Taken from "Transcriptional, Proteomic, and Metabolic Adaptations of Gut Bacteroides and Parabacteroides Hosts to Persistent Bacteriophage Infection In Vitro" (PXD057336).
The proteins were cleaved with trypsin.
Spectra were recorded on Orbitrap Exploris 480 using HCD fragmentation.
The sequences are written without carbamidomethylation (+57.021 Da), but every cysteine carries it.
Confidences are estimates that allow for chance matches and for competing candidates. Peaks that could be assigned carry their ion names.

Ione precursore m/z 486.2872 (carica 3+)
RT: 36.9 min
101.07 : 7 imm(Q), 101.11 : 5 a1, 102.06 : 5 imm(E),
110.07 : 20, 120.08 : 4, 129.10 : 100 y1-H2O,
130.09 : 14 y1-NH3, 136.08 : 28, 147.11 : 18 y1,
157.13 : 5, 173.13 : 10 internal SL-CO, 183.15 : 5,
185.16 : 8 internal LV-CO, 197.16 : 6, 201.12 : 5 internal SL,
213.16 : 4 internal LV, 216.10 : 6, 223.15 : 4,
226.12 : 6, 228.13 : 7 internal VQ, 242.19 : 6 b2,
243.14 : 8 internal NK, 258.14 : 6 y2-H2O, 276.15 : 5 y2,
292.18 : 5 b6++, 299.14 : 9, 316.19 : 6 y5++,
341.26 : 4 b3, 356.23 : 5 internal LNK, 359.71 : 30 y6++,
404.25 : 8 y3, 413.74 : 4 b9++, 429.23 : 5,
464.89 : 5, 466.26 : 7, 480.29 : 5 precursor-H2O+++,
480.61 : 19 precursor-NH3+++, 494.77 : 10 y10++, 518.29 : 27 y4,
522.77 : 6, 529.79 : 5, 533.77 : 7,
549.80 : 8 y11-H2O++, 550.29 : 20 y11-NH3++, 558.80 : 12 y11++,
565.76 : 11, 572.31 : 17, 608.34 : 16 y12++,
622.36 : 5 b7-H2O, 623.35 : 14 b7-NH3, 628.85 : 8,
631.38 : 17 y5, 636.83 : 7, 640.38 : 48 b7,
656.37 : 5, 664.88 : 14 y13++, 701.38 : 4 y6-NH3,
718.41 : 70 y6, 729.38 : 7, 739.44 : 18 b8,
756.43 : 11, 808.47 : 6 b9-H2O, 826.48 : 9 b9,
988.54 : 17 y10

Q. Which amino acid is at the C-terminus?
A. Lysine [K].

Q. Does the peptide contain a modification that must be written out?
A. No, none.

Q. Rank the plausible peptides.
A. KLVQGGGVSLNKEK 99%

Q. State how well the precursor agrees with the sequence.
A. Compared with the calculated m/z (486.2876), the error amounts to -0.8 ppm.

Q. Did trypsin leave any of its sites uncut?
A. The number of missed sites is 2: after K1 and K12.

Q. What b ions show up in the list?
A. b2, b3, b6, b7, b8 and b9.